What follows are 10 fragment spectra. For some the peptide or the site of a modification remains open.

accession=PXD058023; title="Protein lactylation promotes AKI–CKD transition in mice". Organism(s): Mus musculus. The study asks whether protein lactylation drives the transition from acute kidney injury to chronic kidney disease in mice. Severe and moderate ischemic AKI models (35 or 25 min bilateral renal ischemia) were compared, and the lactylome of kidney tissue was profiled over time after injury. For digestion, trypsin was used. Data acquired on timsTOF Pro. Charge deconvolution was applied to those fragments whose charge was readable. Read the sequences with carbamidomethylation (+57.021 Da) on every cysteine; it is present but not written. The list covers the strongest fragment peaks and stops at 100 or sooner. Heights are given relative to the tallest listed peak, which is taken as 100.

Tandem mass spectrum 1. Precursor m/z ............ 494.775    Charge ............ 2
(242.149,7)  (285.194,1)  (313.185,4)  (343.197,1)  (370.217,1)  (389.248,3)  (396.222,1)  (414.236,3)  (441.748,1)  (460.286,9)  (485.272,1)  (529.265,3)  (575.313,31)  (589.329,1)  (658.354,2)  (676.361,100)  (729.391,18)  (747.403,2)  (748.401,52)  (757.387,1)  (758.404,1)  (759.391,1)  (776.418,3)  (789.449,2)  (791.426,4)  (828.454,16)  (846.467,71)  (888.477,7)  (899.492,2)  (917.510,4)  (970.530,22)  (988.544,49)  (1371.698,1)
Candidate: AAVATDAK(hib)R
Confidence: high, 90%
Runners-up: none
Chemical formula: C41H73N13O15; Taxon: Mus musculus
What each peak is: 676.361 [y(5)], 846.467 [y(7)], 988.544 [p], 575.313 [y(4)], 729.391 [y(6)-H2O], 828.454 [y(7)-H2O], 460.286 [y(3)], 242.149 [b(3)], 917.510 [y(8)], 313.185 [b(4)], 414.236 [b(5)], 389.248 [y(2)], 529.265 [b(6)], 747.403 [y(6)], 658.354 [y(5)-H2O], 899.492 [y(8)-H2O], 285.194 [a(4)], 396.222 [b(5)-H2O], 343.197 [AVAT internal]

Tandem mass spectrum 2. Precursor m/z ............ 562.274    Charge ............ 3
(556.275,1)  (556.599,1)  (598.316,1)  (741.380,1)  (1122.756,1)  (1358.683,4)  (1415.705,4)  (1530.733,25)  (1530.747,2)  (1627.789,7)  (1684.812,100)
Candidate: GPN(deam)GYGFHLHGEK(hib)GK
Confidence: low, 40%
Runners-up: something else (low, 60%)
What each peak is: 1684.812 [p], 1530.733 [y(13)], 1627.789 [y(14)], 1358.683 [y(11)], 1415.705 [y(12)], 556.599 [p-NH3 3+], 556.275 [p-H2O 3+], 598.316 [y(10) 2+]

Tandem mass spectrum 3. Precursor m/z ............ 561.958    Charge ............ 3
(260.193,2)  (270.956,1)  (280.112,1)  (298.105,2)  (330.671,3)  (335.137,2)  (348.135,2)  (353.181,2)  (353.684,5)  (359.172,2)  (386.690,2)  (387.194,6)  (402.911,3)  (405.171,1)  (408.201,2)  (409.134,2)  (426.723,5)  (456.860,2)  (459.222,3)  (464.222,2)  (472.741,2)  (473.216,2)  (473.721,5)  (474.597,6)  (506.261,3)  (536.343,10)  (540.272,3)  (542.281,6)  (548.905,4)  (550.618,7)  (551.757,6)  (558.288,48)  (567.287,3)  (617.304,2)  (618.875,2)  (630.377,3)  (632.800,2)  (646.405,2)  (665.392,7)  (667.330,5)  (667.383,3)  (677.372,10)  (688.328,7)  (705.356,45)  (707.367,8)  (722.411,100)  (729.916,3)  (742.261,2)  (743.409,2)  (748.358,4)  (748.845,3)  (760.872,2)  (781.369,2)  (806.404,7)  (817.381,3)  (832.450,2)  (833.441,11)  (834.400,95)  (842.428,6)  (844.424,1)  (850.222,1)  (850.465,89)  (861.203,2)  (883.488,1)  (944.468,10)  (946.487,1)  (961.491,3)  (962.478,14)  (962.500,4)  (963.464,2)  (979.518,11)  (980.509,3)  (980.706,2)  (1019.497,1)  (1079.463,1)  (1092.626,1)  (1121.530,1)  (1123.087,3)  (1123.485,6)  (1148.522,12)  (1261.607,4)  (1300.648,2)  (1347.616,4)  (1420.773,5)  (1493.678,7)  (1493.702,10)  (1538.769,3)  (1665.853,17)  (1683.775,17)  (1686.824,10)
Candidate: K(lac)KNDFEQGELYLK
Confidence: low, 50%
Runners-up: KK(lac)NDFEQGELYLK (very low, 25%); something else (very low, 25%)
Too few site-determining ions to place the modification firmly.
What each peak is (top candidate): 722.411 [y(6)], 834.400 [b(6)], 850.465 [y(7)], 558.288 [b(4)], 705.356 [b(5)], 962.478 [y(8)-NH3], 1148.522 [b(9)], 979.518 [y(8)], 833.441 [y(7)-NH3], 536.343 [y(4)], 665.392 [y(5)], 806.404 [a(6)], 688.328 [b(5)-NH3], 842.428 [p 2+], 1261.607 [b(10)], 961.491 [y(8)-H2O], 540.272 [b(4)-H2O], 817.381 [b(6)-NH3], 260.193 [y(2)], 832.450 [y(7)-H2O], 473.216 [b(7)-NH3 2+], 353.181 [b(5) 2+], 760.872 [b(12)-NH3 2+], 1019.497 [b(8)]

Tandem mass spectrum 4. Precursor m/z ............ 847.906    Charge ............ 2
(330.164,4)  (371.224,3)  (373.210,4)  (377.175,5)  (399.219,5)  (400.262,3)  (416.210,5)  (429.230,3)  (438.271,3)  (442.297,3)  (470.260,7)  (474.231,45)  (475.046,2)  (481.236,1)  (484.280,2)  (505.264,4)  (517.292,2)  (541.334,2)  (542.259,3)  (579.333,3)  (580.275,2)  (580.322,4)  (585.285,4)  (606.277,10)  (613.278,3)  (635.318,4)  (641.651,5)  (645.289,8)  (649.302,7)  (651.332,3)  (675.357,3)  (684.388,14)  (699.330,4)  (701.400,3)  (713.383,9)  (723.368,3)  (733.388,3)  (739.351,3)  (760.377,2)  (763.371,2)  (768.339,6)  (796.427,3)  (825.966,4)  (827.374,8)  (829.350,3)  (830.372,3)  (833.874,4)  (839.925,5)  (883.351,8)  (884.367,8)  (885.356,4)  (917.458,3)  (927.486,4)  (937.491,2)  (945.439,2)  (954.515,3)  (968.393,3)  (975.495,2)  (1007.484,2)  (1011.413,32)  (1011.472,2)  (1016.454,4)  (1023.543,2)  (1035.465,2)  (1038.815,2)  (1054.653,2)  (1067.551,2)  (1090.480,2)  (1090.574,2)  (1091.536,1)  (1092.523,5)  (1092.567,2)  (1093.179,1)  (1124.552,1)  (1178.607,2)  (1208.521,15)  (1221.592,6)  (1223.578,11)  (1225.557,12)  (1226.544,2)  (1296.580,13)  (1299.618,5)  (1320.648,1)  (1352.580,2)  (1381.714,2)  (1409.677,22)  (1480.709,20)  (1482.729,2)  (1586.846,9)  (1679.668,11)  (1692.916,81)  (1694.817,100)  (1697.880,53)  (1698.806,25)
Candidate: DVALAK(hib)QDYMPSDR
Confidence: high, 90%
Runners-up: none
Chemical formula: C72H115N19O26S; Taxon: Mus musculus
What each peak is: 474.231 [y(4)], 1011.413 [y(8)], 1409.677 [y(11)], 1480.709 [y(12)], 1208.521 [y(9)-NH3], 684.388 [b(6)], 1296.580 [y(10)], 1225.557 [y(9)], 883.351 [y(7)], 470.260 [b(5)], 768.339 [y(6)], 1221.592 [b(10)], 399.219 [b(4)], 377.175 [y(3)], 927.486 [b(8)], 613.278 [y(9) 2+]

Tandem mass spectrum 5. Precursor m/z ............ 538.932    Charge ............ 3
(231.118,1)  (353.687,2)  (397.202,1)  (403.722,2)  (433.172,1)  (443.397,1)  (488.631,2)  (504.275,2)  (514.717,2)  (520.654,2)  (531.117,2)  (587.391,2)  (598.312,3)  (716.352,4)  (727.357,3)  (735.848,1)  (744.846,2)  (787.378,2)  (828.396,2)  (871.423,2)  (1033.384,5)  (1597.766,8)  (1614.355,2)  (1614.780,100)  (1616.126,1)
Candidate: K(lac)KEEEATEWQHK
Confidence: very low, 30%
Runners-up: KK(lac)EEEATEWQHK (very low, 10%); something else (low, 60%)
Too few site-determining ions to place the modification firmly.
What each peak is (top candidate): 1614.780 [p], 716.352 [b(5)], 727.357 [y(5)], 598.312 [y(4)], 828.396 [y(6)], 787.378 [b(6)]

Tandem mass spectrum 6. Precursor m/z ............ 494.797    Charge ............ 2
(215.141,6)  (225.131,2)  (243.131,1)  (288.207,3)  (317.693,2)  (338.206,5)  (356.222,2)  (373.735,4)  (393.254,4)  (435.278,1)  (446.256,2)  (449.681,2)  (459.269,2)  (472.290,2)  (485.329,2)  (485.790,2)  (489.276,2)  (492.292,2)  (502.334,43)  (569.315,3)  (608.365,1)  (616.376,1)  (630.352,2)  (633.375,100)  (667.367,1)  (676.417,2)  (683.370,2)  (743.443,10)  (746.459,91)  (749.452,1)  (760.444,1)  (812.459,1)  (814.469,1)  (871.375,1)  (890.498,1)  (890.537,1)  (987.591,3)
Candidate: ELLMK(hib)LR
Confidence: low, 45%
Runners-up: EIIMK(hib)LR (low, 45%)
The I/L forms fit the peaks equally well.
What each peak is (top candidate): 633.375 [y(4)], 746.459 [y(5)], 502.334 [y(3)], 215.141 [a(2)], 338.206 [b(3)-H2O], 373.735 [y(5) 2+], 288.207 [y(2)], 683.370 [b(5)-H2O], 356.222 [b(3)], 485.790 [p-H2O 2+], 243.131 [b(2)], 814.469 [b(6)]

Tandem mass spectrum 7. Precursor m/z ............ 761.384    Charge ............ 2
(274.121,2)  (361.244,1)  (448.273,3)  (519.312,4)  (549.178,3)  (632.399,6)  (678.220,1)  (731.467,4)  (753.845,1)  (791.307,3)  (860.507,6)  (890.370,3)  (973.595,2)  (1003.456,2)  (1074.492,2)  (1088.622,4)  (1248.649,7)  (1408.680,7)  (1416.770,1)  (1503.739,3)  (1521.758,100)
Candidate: ICCDLEVLASK(hib)K
Confidence: high, 90%
Runners-up: none
Chemical formula: C64H112N16O22S2; Taxon: Mus musculus
What each peak is: 1521.758 [p], 1248.649 [y(10)], 1408.680 [y(11)], 632.399 [y(5)], 860.507 [y(7)], 1088.622 [y(9)], 731.467 [y(6)], 519.312 [y(4)], 791.307 [b(6)], 549.178 [b(4)], 890.370 [b(7)], 448.273 [y(3)], 1003.456 [b(8)], 973.595 [y(8)], 274.121 [b(2)], 1074.492 [b(9)], 361.244 [y(2)]

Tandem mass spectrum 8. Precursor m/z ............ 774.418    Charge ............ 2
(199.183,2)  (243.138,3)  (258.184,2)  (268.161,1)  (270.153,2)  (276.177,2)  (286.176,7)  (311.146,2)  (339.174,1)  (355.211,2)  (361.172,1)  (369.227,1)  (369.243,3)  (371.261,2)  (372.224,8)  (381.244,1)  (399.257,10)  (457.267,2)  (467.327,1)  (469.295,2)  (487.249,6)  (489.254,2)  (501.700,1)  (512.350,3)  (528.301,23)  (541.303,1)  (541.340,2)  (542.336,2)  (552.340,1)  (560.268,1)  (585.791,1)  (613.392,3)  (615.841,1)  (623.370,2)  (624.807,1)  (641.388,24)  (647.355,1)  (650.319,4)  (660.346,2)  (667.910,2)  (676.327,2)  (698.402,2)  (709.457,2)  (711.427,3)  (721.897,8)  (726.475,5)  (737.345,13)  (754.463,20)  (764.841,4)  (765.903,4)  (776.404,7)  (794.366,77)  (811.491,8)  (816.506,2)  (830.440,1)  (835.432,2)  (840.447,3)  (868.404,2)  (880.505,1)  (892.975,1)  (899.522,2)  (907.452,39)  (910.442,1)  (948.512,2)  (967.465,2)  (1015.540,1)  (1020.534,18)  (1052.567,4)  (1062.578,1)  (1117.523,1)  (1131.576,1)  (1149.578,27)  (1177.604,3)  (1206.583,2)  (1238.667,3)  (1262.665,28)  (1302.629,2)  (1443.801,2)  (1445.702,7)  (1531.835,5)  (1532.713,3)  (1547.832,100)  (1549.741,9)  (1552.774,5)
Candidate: AK(hib)IELLGSYDPQK
Confidence: high, 90%
Runners-up: none
Chemical formula: C70H114N16O23; Taxon: Mus musculus
What each peak is: 1547.832 [p], 794.366 [y(7)], 907.452 [y(8)], 1262.665 [y(11)], 1149.578 [y(10)], 641.388 [b(5)], 528.301 [b(4)], 754.463 [b(6)], 1020.534 [y(9)], 737.345 [y(6)], 399.257 [b(3)], 372.224 [y(3)], 811.491 [b(7)], 286.176 [b(2)], 487.249 [y(4)], 726.475 [a(6)], 765.903 [p-NH3 2+], 650.319 [y(5)], 613.392 [a(5)], 623.370 [b(5)-H2O], 457.267 [K(hib)IE internal], 258.184 [a(2)], 371.261 [a(3)], 268.161 [b(2)-H2O], 381.244 [b(3)-H2O], 880.505 [b(8)-H2O], 1131.576 [y(10)-H2O], 369.227 [b(6)-NH3 2+]

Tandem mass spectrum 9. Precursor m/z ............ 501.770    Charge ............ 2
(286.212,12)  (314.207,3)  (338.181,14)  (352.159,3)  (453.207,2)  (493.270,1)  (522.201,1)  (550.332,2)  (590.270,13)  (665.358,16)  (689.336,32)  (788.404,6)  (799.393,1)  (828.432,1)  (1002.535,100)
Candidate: K(hib)VVHDYR
Confidence: high, 90%
Runners-up: none
Chemical formula: C45H71N13O13; Taxon: Mus musculus
What each peak is: 1002.535 [p], 689.336 [y(5)], 665.358 [b(5)], 338.181 [y(2)], 590.270 [y(4)], 286.212 [a(2)], 788.404 [y(6)], 314.207 [b(2)], 352.159 [VHD internal], 453.207 [y(3)], 550.332 [b(4)], 828.432 [b(6)]

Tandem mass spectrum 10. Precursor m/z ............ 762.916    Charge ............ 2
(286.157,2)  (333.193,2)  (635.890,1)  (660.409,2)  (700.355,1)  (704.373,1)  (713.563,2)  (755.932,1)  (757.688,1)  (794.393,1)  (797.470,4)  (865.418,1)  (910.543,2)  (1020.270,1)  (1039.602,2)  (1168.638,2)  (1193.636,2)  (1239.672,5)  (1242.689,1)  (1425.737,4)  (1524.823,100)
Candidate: VWAEELHK(hib)IWK
Confidence: high, 90%
Runners-up: none
Chemical formula: C74H109N17O18; Taxon: Mus musculus
What each peak is: 1524.823 [p], 1239.672 [y(9)], 797.470 [y(5)], 1425.737 [y(10)], 1039.602 [y(7)], 1168.638 [y(8)], 910.543 [y(6)], 286.157 [b(2)], 660.409 [y(4)], 333.193 [y(2)], 865.418 [b(7)], 704.373 [y(10)-H2O 2+]